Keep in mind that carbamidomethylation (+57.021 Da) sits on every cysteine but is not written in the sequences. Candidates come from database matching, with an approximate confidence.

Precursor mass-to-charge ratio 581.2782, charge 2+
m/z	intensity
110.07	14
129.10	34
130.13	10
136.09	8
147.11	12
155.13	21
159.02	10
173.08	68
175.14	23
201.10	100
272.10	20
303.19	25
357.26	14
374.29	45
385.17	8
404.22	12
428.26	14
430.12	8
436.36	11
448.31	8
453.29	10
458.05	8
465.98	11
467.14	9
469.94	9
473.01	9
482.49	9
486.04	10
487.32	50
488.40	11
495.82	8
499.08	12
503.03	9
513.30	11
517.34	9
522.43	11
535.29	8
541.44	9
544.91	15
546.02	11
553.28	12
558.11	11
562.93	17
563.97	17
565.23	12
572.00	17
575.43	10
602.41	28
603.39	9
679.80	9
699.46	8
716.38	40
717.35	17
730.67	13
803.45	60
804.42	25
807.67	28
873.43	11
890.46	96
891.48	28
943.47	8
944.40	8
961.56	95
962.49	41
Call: AEASSNDIAGAR, 0.99
Modified residues: none
Molecular formula: C45H76N16O20
Theoretical neutral mass: 1160.5422 Da
Error: -0.3 ppm
Bond coverage: 9 of 11
Source protein: Protein capicua homolog (Cic, Q924A2)
Residues: 1601-1612
Species: Mus musculus
Peak annotations: a2 173.08; y1 175.14; b2 201.10; b3 272.10; y3 303.19; y4 374.29; b5-H2O 428.26; y5 487.32; y5 13C 488.40; y6 602.41; y6 13C 603.39; y7 716.38; y7 13C 717.35; y8 803.45; y8 13C 804.42; y9-NH3 873.43; y9 890.46; y9 13C 891.48; y10-H2O 943.47; y10 961.56; y10 13C 962.49

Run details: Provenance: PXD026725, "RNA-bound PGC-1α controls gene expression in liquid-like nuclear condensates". Organism: Mus musculus. Enzymatic digestion was performed using trypsin. MS2 resolution: low (0.5 m/z tolerance).